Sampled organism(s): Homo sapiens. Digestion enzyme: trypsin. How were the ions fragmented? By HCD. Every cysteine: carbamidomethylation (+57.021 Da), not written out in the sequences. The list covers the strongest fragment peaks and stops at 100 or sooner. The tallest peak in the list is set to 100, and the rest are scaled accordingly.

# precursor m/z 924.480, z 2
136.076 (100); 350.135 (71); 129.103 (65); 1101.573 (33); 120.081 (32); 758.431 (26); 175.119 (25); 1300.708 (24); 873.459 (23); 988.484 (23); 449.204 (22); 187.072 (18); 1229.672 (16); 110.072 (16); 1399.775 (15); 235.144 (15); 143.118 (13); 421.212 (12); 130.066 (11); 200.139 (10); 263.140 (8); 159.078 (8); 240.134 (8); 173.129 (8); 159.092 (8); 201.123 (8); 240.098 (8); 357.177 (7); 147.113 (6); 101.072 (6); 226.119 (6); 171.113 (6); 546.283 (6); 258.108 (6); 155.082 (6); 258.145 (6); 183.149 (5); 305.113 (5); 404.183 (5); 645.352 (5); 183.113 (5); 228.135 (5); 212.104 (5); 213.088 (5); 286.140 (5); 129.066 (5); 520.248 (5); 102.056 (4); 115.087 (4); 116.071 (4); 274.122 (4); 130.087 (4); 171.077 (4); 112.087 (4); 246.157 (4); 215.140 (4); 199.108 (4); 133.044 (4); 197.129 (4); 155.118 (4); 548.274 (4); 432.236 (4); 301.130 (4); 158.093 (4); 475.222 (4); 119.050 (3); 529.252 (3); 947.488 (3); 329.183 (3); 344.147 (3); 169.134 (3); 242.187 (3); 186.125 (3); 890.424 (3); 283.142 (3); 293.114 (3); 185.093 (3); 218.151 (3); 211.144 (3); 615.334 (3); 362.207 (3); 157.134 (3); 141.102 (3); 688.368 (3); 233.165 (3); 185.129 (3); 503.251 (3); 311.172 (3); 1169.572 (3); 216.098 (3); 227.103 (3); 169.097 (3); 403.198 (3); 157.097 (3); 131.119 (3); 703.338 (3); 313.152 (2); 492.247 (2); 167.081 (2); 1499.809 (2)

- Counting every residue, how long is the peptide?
  Residues: 16.

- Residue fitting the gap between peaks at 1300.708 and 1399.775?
  The spacing comes out at 99.067. That corresponds to valine (V), residue mass 99.068.

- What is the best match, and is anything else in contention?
  GEYVVAKLDDLVNWAR
Assignment confidence: 0.90

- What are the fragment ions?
  y1 = 175.119, y2 = 246.157, y3 = 432.236, y4 = 546.283, y5 = 645.352, y6 = 758.431, y7 = 873.459, y8 = 988.484, y9 = 1101.573, y10 = 1229.672, y10^2+ = 615.334, y11 = 1300.708, y12 = 1399.775, b2 = 187.072, b3 = 350.135, b4 = 449.204, b5 = 548.274, y1-NH3 = 158.093, y4-NH3 = 529.252, a2 = 159.078, a4 = 421.212, VA-CO internal = 143.118, VA internal = 171.113, AK internal = 200.139, YV-CO internal = 235.144, KL internal = 242.187, YV internal = 263.140, EY internal = 293.114, NW internal = 301.130, LDD internal = 344.147, YVV internal = 362.207, Imm-E = 102.056, Imm-R-NH3 = 112.087, Imm-Y = 136.076, Imm-W = 159.092

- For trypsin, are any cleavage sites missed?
  After K7; 1 in total.